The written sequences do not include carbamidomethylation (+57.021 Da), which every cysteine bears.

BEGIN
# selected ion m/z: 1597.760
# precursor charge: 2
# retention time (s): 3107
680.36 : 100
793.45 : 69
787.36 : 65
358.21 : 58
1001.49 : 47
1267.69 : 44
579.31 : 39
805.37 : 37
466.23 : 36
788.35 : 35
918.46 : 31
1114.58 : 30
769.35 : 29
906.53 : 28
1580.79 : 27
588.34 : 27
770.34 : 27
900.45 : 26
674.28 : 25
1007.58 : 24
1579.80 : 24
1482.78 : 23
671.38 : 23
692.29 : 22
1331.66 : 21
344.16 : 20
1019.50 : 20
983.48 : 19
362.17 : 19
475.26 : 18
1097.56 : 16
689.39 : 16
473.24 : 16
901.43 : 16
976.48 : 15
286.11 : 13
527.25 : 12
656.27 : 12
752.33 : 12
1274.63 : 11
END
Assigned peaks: 358.21 -> y3; 473.24 -> y4; 976.48 -> y8; 1274.63 -> y11; 1331.66 -> y12; 286.11 -> b3; 527.25 -> b5; 769.35 -> b7; 752.33 -> b7-NH3
Leading candidate: NNGLQNQSVLYQM[Oxidation]DELGGQLNEFLDPNK - very likely, 90%
Mods: oxidation on M13
Elemental formula: C136H212N38O49S
Monoisotopic mass: 3193.4986 Da
Bonds covered: 8 of 27
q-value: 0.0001
Residues whose order the peaks leave open: N1-G3, L4-Q5, N6-Q7, S8-L16, G18-L20, N21-L24, P26-K28

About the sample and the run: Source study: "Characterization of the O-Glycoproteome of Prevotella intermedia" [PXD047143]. Source organism: Prevotella intermedia ATCC 25611 = DSM 20706. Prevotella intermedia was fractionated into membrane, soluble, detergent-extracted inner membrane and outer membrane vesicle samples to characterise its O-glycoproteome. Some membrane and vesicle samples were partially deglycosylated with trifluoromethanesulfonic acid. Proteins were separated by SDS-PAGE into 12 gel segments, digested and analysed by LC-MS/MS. Experimental condition: strain: ATCC 25611. For digestion, trypsin was used. Spectra from Orbitrap Fusion Lumos.